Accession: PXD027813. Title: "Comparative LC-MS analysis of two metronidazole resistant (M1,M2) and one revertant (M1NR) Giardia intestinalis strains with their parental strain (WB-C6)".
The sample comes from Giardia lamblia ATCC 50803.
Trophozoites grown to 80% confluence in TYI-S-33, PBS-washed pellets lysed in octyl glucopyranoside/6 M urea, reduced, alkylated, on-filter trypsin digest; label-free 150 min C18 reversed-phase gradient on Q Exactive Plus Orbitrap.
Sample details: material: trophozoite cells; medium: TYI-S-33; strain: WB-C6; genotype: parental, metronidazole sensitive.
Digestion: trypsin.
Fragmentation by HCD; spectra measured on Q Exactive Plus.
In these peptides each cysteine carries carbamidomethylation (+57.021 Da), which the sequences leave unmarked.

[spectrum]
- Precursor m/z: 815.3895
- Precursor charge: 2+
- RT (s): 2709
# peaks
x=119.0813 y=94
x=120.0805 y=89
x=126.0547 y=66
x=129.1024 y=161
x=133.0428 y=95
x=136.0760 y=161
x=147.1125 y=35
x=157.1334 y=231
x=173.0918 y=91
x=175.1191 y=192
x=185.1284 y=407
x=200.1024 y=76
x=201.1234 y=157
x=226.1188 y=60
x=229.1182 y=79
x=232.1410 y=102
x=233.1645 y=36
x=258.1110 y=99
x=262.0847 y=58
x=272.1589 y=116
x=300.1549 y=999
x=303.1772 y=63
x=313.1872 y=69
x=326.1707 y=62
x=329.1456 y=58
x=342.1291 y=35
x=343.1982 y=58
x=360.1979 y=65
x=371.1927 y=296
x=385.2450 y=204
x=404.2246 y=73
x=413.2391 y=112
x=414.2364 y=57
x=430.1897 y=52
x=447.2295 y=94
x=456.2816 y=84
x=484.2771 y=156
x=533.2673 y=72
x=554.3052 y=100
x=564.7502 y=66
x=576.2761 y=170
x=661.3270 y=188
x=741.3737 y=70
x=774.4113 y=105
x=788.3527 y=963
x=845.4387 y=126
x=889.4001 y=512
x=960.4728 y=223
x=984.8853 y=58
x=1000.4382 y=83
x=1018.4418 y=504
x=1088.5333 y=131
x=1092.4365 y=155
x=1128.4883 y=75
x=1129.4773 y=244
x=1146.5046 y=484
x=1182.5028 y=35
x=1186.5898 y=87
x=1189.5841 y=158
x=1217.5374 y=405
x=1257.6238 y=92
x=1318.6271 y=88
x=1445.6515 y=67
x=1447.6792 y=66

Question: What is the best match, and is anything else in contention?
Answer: {"LADLAQETPDESQGR": "99%"}

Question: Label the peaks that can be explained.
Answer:
- y1+, 175.1191
- y2+, 232.1410
- y3+, 360.1979
- y4+, 447.2295
- y5+, 576.2761
- y7+, 788.3527
- y8+, 889.4001
- y9+, 1018.4418
- y10+, 1146.5046
- y11+, 1217.5374
- y13+, 1445.6515
- b2+, 185.1284
- b3+, 300.1549
- b4+, 413.2391
- b5+, 484.2771
- b7+, 741.3737
- y9-H2O+, 1000.4382
- y10-H2O+, 1128.4883
- y10-NH3+, 1129.4773
- y10-H2O++, 564.7502
- a2+, 157.1334
- a3+, 272.1589
- a4+, 385.2450
- a5+, 456.2816
- AQ internal, 200.1024
- DL-CO internal, 201.1234
- DL internal, 229.1182
- LAQ internal, 313.1872
- AQE internal, 329.1456
- PDE internal, 342.1291
- ADLA internal, 371.1927
- AQET internal, 430.1897